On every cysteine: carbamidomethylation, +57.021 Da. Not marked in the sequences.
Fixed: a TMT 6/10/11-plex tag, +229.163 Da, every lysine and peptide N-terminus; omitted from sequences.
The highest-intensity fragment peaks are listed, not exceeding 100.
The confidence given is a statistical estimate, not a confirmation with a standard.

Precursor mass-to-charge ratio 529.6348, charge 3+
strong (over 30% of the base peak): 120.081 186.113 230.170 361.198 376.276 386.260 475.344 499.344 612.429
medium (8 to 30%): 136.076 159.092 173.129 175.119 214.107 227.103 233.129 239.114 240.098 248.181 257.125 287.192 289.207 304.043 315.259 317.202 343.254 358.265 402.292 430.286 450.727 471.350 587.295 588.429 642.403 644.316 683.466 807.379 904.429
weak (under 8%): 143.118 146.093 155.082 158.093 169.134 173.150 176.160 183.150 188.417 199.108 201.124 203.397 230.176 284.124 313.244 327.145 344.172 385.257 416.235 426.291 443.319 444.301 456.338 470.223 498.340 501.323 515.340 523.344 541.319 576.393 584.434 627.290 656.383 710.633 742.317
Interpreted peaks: 499.344: b3, 230.170: whole tag, 386.260: b2, 612.429: b4, 361.198: y2, 644.316: y5, 358.265: a2, 136.076: imm. Y, 807.379: y6, 471.350: a3, 159.092: imm. W, 175.119: y1, 587.295: y4, 683.466: b5, 287.192: b1, 904.429: y7, 158.093: y1-NH3, 344.172: y2-NH3, 627.290: y5-NH3, 284.124: int(GPE), 584.434: a4
Interpretation: GVILAPYGPEWR (99%)
Mods: only the fixed ones
Calculated monoisotopic mass: 1585.8820 Da
Mass error: +0.4 ppm
Matched intensity: 48%
Backbone bonds with an ion: 10 of 11
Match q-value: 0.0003
Protein match: Cytochrome P450 2D26 (Cyp2d26, Q8CIM7)
Neutral mass: 1585.883 Da

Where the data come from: The sample is from Mus musculus. The digestion used trypsin. MS instrument: Q Exactive HF.